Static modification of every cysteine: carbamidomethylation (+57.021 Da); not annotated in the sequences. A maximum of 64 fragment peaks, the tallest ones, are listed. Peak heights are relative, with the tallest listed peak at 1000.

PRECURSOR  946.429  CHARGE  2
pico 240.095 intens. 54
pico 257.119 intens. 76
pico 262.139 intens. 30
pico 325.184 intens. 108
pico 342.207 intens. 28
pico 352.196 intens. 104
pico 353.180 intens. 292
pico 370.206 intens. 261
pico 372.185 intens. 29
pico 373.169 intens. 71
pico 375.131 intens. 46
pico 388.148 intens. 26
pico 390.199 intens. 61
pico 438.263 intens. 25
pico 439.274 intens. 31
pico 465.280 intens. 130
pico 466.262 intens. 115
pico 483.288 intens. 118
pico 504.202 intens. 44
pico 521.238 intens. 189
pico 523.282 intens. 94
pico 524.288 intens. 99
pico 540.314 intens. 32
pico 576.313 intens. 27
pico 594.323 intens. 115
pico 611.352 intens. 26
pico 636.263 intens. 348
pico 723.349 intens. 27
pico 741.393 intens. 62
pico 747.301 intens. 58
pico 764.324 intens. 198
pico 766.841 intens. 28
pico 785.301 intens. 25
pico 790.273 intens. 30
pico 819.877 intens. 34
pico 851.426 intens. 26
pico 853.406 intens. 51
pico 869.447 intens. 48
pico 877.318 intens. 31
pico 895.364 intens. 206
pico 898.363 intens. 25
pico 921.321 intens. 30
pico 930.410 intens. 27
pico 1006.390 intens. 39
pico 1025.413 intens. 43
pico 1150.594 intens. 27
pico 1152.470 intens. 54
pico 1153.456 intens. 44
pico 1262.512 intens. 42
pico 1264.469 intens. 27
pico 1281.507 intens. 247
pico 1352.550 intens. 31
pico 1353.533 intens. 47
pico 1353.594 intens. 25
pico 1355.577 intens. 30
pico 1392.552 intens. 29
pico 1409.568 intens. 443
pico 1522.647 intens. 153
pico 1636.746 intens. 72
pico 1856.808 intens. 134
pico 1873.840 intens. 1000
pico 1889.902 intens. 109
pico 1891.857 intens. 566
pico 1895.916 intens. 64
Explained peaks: 240.095: b2-NH3, 262.139: y2, 352.196: b3-H2O, 353.180: b3-NH3, 370.206: b3, 372.185: y3-H2O, 373.169: y3-NH3, 375.131: internal MQD, 390.199: y3, 465.280: b4-H2O, 466.262: b4-NH3, 483.288: b4, 521.238: y4, 523.282: b5-NH3, 540.314: b5, 594.323: b6-NH3, 611.352: b6, 636.263: y5, 747.301: y6-NH3, 764.324: y6, 851.426: b8-H2O, 895.364: y7, 1006.390: y8-NH3, 1152.470: y9, 1264.469: y10-NH3, 1281.507: y10, 1352.550: y11, 1353.594: b12-H2O, 1392.552: y12-NH3, 1409.568: y12, 1522.647: y13, 1891.857: parent
Ranked matches:
1. QQLLGAEEQMQDMQDK | 99%
Modifications: none; Molecular formula: C76H126N22O30S2; Intensity explained: 63%; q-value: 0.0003; Source protein: Coiled-coil domain-containing protein 136 (Ccdc136, Q3TVA9); Protein positions: 299-314; Organism: Mus musculus; Neutral mass: 1890.843 Da; Residues the ladder does not order: Q1-L3, E8-Q9, D15-K16

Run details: Derived from Mus musculus. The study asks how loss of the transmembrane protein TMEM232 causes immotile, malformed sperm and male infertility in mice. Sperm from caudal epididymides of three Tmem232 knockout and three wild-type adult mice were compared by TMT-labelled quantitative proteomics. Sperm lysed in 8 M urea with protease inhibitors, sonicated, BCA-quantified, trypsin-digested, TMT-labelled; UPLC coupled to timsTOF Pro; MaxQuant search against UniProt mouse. The sample: material: sperm from caudal epididymis; time: 8 weeks old; multiplexed genotypes: Tmem232 knockout and wild type. Digestion enzyme: trypsin. MS instrument: timsTOF Pro. Fragment peaks have been charge-reduced to 1+ wherever their charge could be determined.